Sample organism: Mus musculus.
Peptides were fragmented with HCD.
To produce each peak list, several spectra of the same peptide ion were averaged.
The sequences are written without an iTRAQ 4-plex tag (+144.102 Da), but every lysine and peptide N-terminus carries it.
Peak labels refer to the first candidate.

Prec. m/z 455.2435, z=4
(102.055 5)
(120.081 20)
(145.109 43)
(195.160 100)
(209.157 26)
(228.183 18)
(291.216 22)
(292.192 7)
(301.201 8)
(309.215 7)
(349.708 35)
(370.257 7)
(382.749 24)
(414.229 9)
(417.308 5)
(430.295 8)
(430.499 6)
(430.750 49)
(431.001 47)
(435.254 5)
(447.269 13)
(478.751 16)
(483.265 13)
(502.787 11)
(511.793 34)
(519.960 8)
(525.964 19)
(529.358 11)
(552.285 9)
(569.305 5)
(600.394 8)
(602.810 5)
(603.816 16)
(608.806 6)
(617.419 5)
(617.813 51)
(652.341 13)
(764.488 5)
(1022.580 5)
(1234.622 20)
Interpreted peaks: imm(E) at 102.055, imm(F) at 120.081, intact tag at 145.109, b1 2+ at 209.157, y1 at 291.216, b3-H3PO4 2+ at 292.192, y4 2+ at 309.215, b4-H3PO4 2+ at 349.708, y5 2+ at 382.749, b5-H3PO4 2+ at 414.229, b1 at 417.308, y2-NH3 at 430.295, p-H3PO4 4+ at 430.750, p-H3PO4 4+ iso1 at 431.001, y6 2+ at 447.269, b6-H3PO4 2+ at 478.751, y7-H2O 2+ at 502.787, y7 2+ at 511.793, y3-NH3 at 529.358, b7-H3PO4 2+ at 552.285, y8 2+ at 569.305, y4-NH3 at 600.394, y9-H3PO4 2+ at 603.816, y4 at 617.419, y10-H3PO4 2+ at 652.341, y5 at 764.488, y7 at 1022.580
Potential peptides: {"KPS(ph)DEEFAVRK": "99%"}
Mods: phosphorylation on S3
Share of listed intensity explained: 63%
Bonds covered: 7 of 10
From protein: Rho guanine nucleotide exchange factor 7 (Arhgef7, Q9ES28)
Location: 671-681
Order taken from the database: P2-S3, A8-R10